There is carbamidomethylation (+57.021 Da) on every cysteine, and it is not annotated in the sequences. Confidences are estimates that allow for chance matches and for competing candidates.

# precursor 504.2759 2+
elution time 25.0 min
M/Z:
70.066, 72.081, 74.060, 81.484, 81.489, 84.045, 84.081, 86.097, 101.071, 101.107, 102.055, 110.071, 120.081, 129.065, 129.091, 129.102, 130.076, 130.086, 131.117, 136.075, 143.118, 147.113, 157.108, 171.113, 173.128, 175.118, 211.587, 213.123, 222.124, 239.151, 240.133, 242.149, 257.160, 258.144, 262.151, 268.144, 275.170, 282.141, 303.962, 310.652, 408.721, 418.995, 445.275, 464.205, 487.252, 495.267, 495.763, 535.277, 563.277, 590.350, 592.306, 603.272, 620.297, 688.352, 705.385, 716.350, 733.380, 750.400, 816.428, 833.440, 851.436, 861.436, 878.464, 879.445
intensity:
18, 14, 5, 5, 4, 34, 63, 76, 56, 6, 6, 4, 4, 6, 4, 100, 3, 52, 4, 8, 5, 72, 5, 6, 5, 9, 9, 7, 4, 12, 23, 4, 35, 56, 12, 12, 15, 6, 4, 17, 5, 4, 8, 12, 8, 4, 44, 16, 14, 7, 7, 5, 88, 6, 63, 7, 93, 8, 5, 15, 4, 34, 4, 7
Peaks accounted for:
m/z 147.11: y1
m/z 275.17: y2
m/z 445.28: y4
m/z 851.44: y7
m/z 464.21: b3
m/z 563.28: b4
m/z 282.14: b4(2+)
m/z 620.30: b5
m/z 310.65: b5(2+)
m/z 733.38: b6
m/z 861.44: b7
m/z 129.10: y1-18
m/z 130.09: y1-17
m/z 257.16: y2-18
m/z 258.14: y2-17
m/z 603.27: b5-17
m/z 716.35: b6-17
m/z 535.28: a4
m/z 705.39: a6
m/z 833.44: a7
m/z 495.27: parent-18(2+)
m/z 495.76: parent-17(2+)
m/z 143.12: int(GL-28)
m/z 171.11: int(GL)
m/z 242.15: int(LQ)
m/z 72.08: Imm-V
m/z 84.05: Imm-Q-17
m/z 84.08: Imm-K-17
m/z 86.10: Imm-L/I
m/z 101.07: Imm-Q
m/z 101.11: Imm-K
m/z 120.08: Imm-F
Interpretation: RFCVGLQK, probability 0.99
Modifications: only the fixed ones
Precursor error: -1.0 ppm
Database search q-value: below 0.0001
Source protein: Creatine kinase M-type (Ckm, P07310)
Position in protein: 252-259
Taxon: Mus musculus
Observed mass: 1006.537 Da
Stretches of unproven order: F2-C3

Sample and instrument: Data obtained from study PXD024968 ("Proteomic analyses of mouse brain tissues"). This sample is of Mus musculus origin. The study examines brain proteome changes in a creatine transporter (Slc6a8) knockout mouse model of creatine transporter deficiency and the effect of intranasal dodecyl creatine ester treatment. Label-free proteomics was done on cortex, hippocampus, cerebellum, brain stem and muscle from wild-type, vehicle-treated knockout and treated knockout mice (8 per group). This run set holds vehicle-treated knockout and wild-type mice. Digestion protease: trypsin. Setup: Q Exactive HF, HCD.